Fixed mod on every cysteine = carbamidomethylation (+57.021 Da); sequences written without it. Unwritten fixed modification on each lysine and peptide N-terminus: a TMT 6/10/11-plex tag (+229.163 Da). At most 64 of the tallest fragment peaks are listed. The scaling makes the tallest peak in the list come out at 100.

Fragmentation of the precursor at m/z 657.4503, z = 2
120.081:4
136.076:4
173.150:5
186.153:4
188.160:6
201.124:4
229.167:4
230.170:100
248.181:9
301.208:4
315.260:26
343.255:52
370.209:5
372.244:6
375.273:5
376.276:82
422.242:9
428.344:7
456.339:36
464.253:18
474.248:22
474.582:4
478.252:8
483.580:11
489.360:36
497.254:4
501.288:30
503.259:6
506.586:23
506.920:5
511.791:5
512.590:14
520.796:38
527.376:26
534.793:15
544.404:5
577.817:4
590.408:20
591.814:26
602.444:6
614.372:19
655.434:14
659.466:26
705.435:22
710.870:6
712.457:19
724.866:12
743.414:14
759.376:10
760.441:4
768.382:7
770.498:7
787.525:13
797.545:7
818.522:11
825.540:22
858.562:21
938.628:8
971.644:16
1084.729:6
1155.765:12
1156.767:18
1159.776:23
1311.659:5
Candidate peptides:
1) LLAQGLIK 0.50
2) IIAQGLIK 0.50
The sequence fits with Ile and with Leu.
Neutral mass: 1312.886 Da
What each peak is, taking the likeliest candidate:
m/z 376.28: y1+
m/z 489.36: y2+
m/z 602.44: y3+
m/z 659.47: y4+
m/z 787.53: y5+
m/z 858.56: y6+
m/z 971.64: y7+
m/z 343.26: b1+
m/z 456.34: b2+
m/z 527.38: b3+
m/z 655.43: b4+
m/z 712.46: b5+
m/z 825.54: b6+
m/z 938.63: b7+
m/z 770.50: y5-NH3+
m/z 315.26: a1+
m/z 428.34: a2+
m/z 797.55: a6+
m/z 370.21: int LAQG
m/z 230.17: whole tag

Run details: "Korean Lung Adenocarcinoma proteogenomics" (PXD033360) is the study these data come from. Biological source: Homo sapiens. Sample details: material: lung tissue; clinical group: never-smoker lung adenocarcinoma without EGFR or ALK alteration; extract: tryptic peptides, high-pH reversed-phase fraction, global proteome; fraction: 8. Enzyme: trypsin. Spectra were recorded on Q Exactive using HCD fragmentation.